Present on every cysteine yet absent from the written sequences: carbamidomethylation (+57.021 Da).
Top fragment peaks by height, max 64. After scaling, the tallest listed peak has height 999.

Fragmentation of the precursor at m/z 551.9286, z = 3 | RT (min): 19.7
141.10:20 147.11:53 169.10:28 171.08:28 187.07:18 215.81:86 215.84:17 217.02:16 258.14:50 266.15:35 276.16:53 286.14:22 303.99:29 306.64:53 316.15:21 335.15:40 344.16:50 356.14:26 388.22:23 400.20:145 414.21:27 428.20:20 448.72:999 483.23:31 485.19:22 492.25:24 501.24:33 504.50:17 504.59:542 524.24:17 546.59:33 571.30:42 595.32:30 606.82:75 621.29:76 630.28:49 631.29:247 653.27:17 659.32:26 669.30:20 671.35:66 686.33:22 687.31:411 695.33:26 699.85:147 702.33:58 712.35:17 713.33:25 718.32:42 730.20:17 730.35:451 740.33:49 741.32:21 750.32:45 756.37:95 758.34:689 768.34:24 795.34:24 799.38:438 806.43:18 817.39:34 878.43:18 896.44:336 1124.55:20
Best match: REAGSEGAPPAPEEEK
Match confidence: confident
Mass error: -0.1 ppm
Bonds covered: 10 of 15
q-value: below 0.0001
Protein match: Hypoxia up-regulated protein 1 (HYOU1, A0A3Q1MJM1)
Precursor neutral mass: 1652.764 Da
Peak annotations: 141.10 internal AP-28, 147.11 y(1), 169.10 internal AP, 187.07 internal EG, 258.14 y(2)-18, 266.15 internal APP, 276.16 y(2), 306.64 b(6)-18(2+), 316.15 y(5)(2+), 335.15 b(7)-18(2+), 344.16 b(7)(2+), 356.14 internal PEE, 400.20 y(7)(2+), 414.21 b(4), 428.20 b(9)(2+), 448.72 y(8)(2+), 483.23 b(5)-18, 485.19 internal PEEE, 492.25 internal PPAPE, 501.24 b(5), 524.24 internal PAPEE, 621.29 internal PPAPEE, 630.28 b(6), 631.29 y(5), 659.32 a(7), 669.30 b(7)-18, 687.31 b(7), 702.33 y(6), 730.35 a(8), 740.33 b(8)-18, 758.34 b(8), 799.38 y(7), 878.43 y(8)-18, 896.44 y(8)

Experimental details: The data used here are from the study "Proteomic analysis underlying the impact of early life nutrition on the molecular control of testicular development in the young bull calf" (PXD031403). Derived from Bos taurus. Conditions of this sample: material: testes parenchyma. The protein sample was treated with trypsin for digestion. The spectra come from Q Exactive, and fragmentation was by HCD.